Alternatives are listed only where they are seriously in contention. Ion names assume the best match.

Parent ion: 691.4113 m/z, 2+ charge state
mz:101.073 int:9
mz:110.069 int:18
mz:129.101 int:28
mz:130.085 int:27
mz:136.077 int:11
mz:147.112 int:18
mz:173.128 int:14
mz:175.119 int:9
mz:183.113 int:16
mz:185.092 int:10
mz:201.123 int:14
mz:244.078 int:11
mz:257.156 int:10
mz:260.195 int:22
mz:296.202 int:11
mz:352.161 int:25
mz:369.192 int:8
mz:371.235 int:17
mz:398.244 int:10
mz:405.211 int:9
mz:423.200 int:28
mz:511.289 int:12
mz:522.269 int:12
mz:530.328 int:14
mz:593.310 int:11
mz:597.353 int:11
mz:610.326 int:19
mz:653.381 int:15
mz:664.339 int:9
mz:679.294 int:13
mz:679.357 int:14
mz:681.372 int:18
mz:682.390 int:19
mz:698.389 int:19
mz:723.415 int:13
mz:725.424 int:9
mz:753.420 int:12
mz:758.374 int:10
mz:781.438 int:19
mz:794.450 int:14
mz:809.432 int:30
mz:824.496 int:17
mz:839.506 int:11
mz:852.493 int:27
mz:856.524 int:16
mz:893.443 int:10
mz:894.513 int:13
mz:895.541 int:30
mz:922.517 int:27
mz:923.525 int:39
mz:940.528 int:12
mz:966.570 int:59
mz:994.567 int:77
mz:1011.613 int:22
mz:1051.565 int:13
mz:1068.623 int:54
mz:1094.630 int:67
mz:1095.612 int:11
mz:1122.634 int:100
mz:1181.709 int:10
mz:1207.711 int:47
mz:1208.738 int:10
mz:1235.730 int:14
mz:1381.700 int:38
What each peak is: y1-H2O 129.101; y1-NH3 130.085; y1 147.112; a2 173.128; b2-H2O 183.113; b2 201.123; y2 260.195; b3-H2O 296.202; y3-NH3 371.235; y5 530.328; internal-PDRAVA 610.326; b6 682.390; a7 725.424; b7 753.420; a8 824.496; y8-NH3 839.506; b8 852.493; y8 856.524; b9 923.525; a10 966.570; b10 994.567; y10 1068.623; a11 1094.630; b11 1122.634; y11 1181.709; a12 1207.711; b12 1235.730
Rank 1: VTLPDRAVAAQLK (0.99)
PTMs: none
Chemical formula: C61H108N18O18
Share of listed intensity explained: 58%
Cleavages seen: 10 of 12
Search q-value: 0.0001
Observed mass: 1380.808 Da
Stretches of unproven order: V1-T2, P4-D5

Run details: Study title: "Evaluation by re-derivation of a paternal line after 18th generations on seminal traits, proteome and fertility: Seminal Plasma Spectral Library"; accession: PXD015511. The sample analysed here came from Oryctolagus cuniculus. Digestion enzyme: trypsin. Note that the instrument was TripleTOF 5600.